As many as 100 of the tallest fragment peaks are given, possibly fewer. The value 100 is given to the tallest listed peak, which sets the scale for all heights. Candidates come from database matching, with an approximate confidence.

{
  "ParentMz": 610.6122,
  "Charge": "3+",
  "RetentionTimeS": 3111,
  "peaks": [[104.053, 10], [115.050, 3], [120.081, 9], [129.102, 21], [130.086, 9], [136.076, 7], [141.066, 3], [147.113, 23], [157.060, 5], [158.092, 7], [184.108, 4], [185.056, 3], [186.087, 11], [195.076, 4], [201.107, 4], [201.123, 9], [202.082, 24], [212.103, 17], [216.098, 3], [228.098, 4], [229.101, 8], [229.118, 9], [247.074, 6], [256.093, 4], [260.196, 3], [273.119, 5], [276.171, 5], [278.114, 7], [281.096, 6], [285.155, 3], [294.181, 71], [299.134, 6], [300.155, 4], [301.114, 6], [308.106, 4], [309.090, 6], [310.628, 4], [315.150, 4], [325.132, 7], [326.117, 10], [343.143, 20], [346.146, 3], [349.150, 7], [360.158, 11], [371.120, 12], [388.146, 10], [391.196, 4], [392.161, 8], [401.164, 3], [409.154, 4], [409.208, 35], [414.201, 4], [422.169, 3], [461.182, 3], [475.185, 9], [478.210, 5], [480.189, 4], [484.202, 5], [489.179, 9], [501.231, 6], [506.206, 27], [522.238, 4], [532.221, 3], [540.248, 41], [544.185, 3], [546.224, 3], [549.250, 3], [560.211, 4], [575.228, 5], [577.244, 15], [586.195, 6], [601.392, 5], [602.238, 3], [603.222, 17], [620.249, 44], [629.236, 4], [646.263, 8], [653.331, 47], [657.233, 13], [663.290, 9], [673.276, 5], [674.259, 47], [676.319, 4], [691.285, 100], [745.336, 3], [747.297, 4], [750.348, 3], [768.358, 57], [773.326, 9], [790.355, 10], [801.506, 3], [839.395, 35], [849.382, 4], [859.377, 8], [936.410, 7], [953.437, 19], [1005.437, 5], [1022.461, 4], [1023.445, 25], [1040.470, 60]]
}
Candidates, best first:
- NPMYNAVSNADLMDFK (99%)
PTMs: none | Theoretical neutral mass: 1828.8124 Da | Measured neutral mass: 1828.815 Da | Cleavage: one end was not made by the enzyme | Stretches of unproven order: N1-P2
Peaks accounted for: 104.05 [M immonium]; 120.08 [F immonium]; 129.10 [y(1)-H2O]; 130.09 [y(1)-NH3]; 136.08 [Y immonium]; 147.11 [y(1)]; 158.09 [internal NA-CO]; 184.11 [a(2)]; 186.09 [internal NA]; 195.08 [b(2)-NH3]; 201.11 [internal PM-CO]; 201.12 [internal DL-CO]; 202.08 [internal SN]; 212.10 [b(2)]; 229.10 [internal PM]; 229.12 [internal DL]; 247.07 [internal MD]; 273.12 [internal SNA]; 276.17 [y(2)-H2O]; 278.11 [internal YN]; 285.16 [internal NAV]; 294.18 [y(2)]; 300.16 [internal ADL]; 301.11 [internal NAD]; 315.15 [a(3)]; 325.13 [b(3)-H2O]; 326.12 [b(3)-NH3]; 343.14 [b(3)]; 349.15 [internal YNA]; 360.16 [internal DLM]; 388.15 [internal SNAD]; 391.20 [y(3)-H2O]; 392.16 [internal PMY]; 409.15 [internal MYN]; 409.21 [y(3)]; 414.20 [internal NADL]; 475.19 [internal DLMD]; 478.21 [a(4)]; 480.19 [internal MYNA]; 489.18 [b(4)-NH3]; 506.21 [b(4)]; 522.24 [y(4)-H2O]; 540.25 [y(4)]; 577.24 [internal PMYNA]; 602.24 [b(5)-H2O]; 603.22 [b(5)-NH3]; 620.25 [b(5)]; 653.33 [y(5)]; 663.29 [a(6)]; 673.28 [b(6)-H2O]; 674.26 [b(6)-NH3]; 691.29 [b(6)]; 750.35 [y(6)-H2O]; 768.36 [y(6)]; 773.33 [b(7)-NH3]; 790.36 [b(7)]; 839.40 [y(7)]; 849.38 [y(15)-H2O++]; 859.38 [b(8)-H2O]; 936.41 [y(8)-NH3]; 953.44 [y(8)]; 1022.46 [y(9)-H2O]; 1023.45 [y(9)-NH3]; 1040.47 [y(9)]

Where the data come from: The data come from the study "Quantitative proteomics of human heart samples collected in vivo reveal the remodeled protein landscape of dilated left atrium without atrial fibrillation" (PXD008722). Origin (species): Homo sapiens. The sample: material: right atrium biopsy; clinical group: mitral valve regurgitation; fraction: 7. Protein cleavage by trypsin. MS instrument: Q Exactive | fragmentation: HCD.